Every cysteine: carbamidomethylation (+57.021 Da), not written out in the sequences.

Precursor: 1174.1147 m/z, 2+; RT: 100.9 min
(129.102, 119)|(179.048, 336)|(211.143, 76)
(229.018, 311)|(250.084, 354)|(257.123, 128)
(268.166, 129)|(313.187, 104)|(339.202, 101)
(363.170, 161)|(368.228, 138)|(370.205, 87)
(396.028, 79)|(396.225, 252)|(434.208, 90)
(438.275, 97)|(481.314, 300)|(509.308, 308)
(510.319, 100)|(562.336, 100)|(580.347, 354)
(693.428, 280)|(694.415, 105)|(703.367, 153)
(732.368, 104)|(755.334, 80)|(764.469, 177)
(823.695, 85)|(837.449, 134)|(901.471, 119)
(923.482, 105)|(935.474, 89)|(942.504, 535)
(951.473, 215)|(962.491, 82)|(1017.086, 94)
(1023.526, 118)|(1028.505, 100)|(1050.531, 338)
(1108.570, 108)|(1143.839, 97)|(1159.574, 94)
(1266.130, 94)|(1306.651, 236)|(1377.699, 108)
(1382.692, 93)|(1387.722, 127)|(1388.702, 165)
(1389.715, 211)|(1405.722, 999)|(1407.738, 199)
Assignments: 179.048: y(1) | 250.084: y(2) | 363.170: y(3) | 434.208: y(4) | 732.368: y(8) | 942.504: y(10) | 951.473: b(9) | 1050.531: b(10) | 1306.651: b(13) | 1405.722: b(14) | 703.367: b(14)(2+) | 1387.722: b(14)-H2O | 1388.702: b(14)-NH3 | 211.143: internal PL | 257.123: internal GAQ | 268.166: internal PLG | 313.187: internal AGIA | 339.202: internal PLGA | 396.225: internal AQVP | 509.308: internal PLGAGI | 1389.715: b(14)-NH3 13C
Peptide matches:
* KNFYGGNGIVGAQVPLGAGIALAC, probability 90%
Modified residues: only the fixed ones | Molecular formula: C105H167N29O30S | Precursor mass error: -0.3 ppm | Intensity explained: 56% | Species: Homo sapiens | Order not shown by the fragments: K1-I9, G11-Q13, P15-L16, G17-I20

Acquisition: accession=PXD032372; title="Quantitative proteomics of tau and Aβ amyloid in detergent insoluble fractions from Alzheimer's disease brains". The sample is from Homo sapiens. Experimental condition: material: frontal cortex; clinical group: Alzheimer's disease. The digest was prepared with Lys-N. Spectra from Orbitrap Eclipse, fragmentation method HCD.